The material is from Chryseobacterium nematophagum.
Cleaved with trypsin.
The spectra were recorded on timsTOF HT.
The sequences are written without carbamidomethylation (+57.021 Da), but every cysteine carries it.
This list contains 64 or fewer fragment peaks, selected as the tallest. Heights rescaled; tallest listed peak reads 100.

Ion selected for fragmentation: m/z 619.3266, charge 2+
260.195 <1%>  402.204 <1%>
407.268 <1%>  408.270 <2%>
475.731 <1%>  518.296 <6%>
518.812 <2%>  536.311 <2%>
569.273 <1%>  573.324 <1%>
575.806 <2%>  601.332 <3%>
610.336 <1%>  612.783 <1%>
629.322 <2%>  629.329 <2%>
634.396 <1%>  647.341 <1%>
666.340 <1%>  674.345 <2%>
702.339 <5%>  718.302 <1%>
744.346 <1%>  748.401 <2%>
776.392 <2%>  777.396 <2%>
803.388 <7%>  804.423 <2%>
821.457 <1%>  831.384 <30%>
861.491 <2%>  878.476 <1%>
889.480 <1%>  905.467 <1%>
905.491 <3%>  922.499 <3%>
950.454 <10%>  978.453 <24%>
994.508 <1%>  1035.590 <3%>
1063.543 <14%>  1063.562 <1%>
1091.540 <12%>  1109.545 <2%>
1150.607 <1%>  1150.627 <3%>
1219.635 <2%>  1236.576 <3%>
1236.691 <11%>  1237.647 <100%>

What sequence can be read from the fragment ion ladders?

At charge 2+, a precursor m/z of 619.3266 gives a neutral mass of 1236.639 Da.

y ladder from the C-terminus, baseline water + proton = 19.018:
y2 260.195: +241.177 = possibly K + L/I
y3 407.268: +147.073 = F
y4 536.311: +129.043 = E
y6 821.457: +285.146 = possibly E + R, or V + W
y7 922.499: +101.042 = T
y8 1035.590: +113.091 = L/I
y9 1150.607: +115.017 = D
MH+ exceeds the last y ion by 87.04, corresponding to S

b series, reading in from the N-terminus, initial value a proton (1.007):
b ion 702.339: +701.332 = a gap of unknown composition
b ion 831.384: +129.045 = E
b ion 978.453: +147.069 = F
b ion 1091.540: +113.087 = L/I
Whole peptide (MH+, less water) minus the last b ion: 128.10 = K

That gives SDLT{285.146}EFLK; these steps do not settle the rest. L stands for leucine or isoleucine, which have the same mass.

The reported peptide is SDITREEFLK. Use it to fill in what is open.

RE accounts for the 285.146 gap (calc. 285.144).
Peptide mass: 1236.635 Da (calculated).

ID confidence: confident, 99%
Assigned peaks:
260.195  y2
407.268  y3
518.296  y8²⁺
536.311  y4
575.806  y9²⁺
647.341  y5-H2O
674.345  a6
702.339  b6
803.388  a7
804.423  y6-NH3
821.457  y6
831.384  b7
905.467  y7-NH3
922.499  y7
950.454  a8
978.453  b8
1035.590  y8
1063.543  a9
1091.540  b9
1150.607  y9
1237.647  prec